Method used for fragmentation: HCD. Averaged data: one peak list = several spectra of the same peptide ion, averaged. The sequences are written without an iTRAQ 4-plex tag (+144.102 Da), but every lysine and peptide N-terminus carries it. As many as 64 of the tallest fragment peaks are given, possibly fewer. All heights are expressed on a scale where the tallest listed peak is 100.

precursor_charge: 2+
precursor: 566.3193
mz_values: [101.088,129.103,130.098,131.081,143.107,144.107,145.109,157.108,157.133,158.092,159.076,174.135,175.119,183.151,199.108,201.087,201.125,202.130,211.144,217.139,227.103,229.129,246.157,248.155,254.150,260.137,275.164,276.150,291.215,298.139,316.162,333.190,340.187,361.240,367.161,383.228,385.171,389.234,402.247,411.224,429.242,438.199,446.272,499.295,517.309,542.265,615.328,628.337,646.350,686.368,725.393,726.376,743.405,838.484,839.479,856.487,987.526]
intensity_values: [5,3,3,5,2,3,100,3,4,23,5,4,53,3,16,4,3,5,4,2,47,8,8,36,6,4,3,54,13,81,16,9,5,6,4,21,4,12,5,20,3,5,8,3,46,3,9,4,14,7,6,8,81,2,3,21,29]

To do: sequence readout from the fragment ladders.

The precursor sits at m/z 566.3193 with charge 2+, so the neutral mass is 1130.624 Da.

For the y series, read from the C-terminus and start from water plus a proton (19.018):
y1 175.119: +156.101 = R
y2 246.157: +71.038 = A
y3 333.190: +87.033 = S
y4 446.272: +113.082 = L/I
y5 517.309: +71.037 = A
y6 646.350: +129.041 = E
y7 743.405: +97.055 = P
y8 856.487: +113.082 = L/I
Mass difference, last y ion to MH+: 275.14 = M with the terminal +144.10

With a proton (1.007) as the starting point, the b ladder from the N-terminus reads:
b1 276.150: +275.143 = M with the terminal +144.10
b2 389.234: +113.084 = L/I
b4 615.328: +226.094 = a gap that could be E + P
b5 686.368: +71.040 = A

matched_peptide = MLPEAISAR; calculated_mass = 1130.624 Da. Telling L from I takes more than these masses.

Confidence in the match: secure
Fragment matches: 131.08 = SA-CO internal, 145.11 = tag ion, 157.11 = y1-H2O, 158.09 = y1-NH3, 159.08 = SA internal, 175.12 = y1, 183.15 = LP-CO internal, 199.11 = PE-CO internal, 201.09 = EA internal, 201.13 = IS internal, 211.14 = LP internal, 227.10 = PE internal, 229.13 = y2-NH3, 246.16 = y2, 248.16 = a1, 276.15 = b1, 298.14 = PEA internal, 316.16 = y3-NH3, 333.19 = y3, 340.19 = LPE internal, 361.24 = a2, 389.23 = b2, 411.22 = LPEA internal, 429.24 = y4-NH3, 446.27 = y4, 499.30 = y5-H2O, 517.31 = y5, 615.33 = b4, 628.34 = y6-H2O, 646.35 = y6, 686.37 = b5, 725.39 = y7-H2O, 726.38 = y7-NH3, 743.41 = y7, 838.48 = y8-H2O, 856.49 = y8